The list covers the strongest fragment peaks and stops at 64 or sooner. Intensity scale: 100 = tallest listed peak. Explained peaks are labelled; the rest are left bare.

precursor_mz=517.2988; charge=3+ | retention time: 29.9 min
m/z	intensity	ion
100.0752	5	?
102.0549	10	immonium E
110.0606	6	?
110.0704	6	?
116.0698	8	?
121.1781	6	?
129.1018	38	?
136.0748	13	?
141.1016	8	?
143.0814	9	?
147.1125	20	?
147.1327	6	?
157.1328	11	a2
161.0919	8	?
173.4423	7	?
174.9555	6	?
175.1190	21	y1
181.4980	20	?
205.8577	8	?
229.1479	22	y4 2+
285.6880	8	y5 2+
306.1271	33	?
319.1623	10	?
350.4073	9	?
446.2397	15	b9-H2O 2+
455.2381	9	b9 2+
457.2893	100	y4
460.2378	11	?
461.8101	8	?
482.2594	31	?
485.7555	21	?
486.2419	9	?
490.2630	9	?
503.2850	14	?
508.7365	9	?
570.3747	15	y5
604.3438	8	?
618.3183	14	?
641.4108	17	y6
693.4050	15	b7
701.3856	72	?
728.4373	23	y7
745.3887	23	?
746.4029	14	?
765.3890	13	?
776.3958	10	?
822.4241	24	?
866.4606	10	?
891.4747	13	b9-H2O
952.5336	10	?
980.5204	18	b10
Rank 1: ALRPPSAESALPGKR, fairly confident
Modified residues: none | Molecular formula: C67H116N22O20 | Share of listed intensity explained: 36% | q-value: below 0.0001 | Protein: N-acetylgalactosaminide beta-1,3-galactosyltransferase (TGME49_239752, S8FAQ9) | Organism: Toxoplasma gondii | Measured neutral mass: 1548.875 Da | Order not fixed by the main ion series: A1-A7, P12-K14

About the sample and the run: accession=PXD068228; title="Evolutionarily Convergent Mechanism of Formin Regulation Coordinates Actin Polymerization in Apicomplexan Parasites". Sample: Toxoplasma gondii ME49. Sample conditions: strain: ME49; extract: in-gel tryptic digest. Proteins were digested with trypsin. The spectra were recorded on Orbitrap Eclipse.